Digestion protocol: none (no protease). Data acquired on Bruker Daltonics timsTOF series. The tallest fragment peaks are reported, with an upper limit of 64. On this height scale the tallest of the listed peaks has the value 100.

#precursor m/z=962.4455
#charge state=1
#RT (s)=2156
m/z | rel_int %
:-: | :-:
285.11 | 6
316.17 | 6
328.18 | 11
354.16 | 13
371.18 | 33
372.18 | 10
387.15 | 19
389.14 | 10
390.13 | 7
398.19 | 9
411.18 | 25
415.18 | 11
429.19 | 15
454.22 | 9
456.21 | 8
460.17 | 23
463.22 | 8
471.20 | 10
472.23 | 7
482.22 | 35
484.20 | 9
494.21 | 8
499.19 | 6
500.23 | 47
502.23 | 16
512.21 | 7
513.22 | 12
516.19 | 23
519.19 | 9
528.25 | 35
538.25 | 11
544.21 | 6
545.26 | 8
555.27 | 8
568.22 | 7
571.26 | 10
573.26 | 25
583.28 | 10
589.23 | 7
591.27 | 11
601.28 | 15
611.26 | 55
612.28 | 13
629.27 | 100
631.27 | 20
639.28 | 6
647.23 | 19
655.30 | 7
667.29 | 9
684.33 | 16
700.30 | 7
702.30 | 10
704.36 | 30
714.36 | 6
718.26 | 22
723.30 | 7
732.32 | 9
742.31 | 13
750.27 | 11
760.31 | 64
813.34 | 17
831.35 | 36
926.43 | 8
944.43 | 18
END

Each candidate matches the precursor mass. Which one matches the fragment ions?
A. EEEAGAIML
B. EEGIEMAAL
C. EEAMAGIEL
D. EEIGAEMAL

Option: D; peptide: EEIGAEMAL.

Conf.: near certain, 99%
Matched peaks: y_4 = 463.22; y_6 = 591.27; y_7 = 704.36; b_3 = 372.18; b_4 = 429.19; b_5 = 500.23; b_6 = 629.27; b_7 = 760.31; b_8 = 831.35; y_3-H2O = 316.17; y_6-H2O = 573.26; b_4-H2O = 411.18; b_5-H2O = 482.22; b_6-H2O = 611.26; b_7-H2O = 742.31; b_8-H2O = 813.34; a_5 = 472.23; a_6 = 601.28; a_7 = 732.32; parent-H2O = 944.43; EIGA internal = 371.18; GAEM internal = 389.14; b_6-H2O iso1 = 612.28